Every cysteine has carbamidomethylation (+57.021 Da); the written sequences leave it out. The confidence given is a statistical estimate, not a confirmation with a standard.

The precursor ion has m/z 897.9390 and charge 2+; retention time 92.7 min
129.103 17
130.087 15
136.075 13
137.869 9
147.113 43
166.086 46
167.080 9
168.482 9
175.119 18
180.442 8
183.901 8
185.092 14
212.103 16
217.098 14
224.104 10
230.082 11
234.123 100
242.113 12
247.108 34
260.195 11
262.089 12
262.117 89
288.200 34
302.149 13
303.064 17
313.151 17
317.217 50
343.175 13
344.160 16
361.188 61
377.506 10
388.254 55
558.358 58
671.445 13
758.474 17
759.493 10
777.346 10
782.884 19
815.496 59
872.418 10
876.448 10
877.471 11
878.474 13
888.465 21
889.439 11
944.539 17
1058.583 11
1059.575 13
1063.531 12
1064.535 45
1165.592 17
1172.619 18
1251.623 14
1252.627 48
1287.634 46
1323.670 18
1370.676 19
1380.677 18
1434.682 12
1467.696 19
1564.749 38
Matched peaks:
- y1, 147.113
- y2, 260.195
- y3, 317.217
- y4, 388.254
- y6, 558.358
- y7, 671.445
- y8, 758.474
- y9, 815.496
- y10, 944.539
- y11, 1058.583
- y12, 1172.619
- y13, 1287.634
- y14, 1434.682
- b2, 262.117
- b3, 361.188
- y1-H2O, 129.103
- y1-NH3, 130.087
- b3-H2O, 343.175
- b3-NH3, 344.160
- a2, 234.123
- VM(ox) internal, 247.108
Top candidate: NFVM(ox)DNNEGSLGLAGLK, 0.99
Modified residues: oxidation on M4
Mass error: +0.9 ppm
Explained intensity: 53%
Bond coverage: 14 of 16
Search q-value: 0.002
Observed mass: 1793.863 Da
Residues whose order the peaks leave open: N1-F2, G12-L13

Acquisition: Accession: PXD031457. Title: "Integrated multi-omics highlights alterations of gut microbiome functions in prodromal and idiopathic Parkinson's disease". Fecal proteins reduced (DTT), alkylated (iodoacetamide), SP3 bead clean-up, trypsin digestion, two peptide elution fractions; nanoLC on Acclaim PepMap C18 coupled via TriVersa NanoMate to Q Exactive HF, full MS 350-1550 m/z at 120,000 resolution, label-free. The sample: organism: human gut metagenome; material: feces; clinical group: idiopathic REM sleep behaviour disorder. Enzyme used for proteolysis: trypsin. What were the spectra measured on? Q Exactive HF.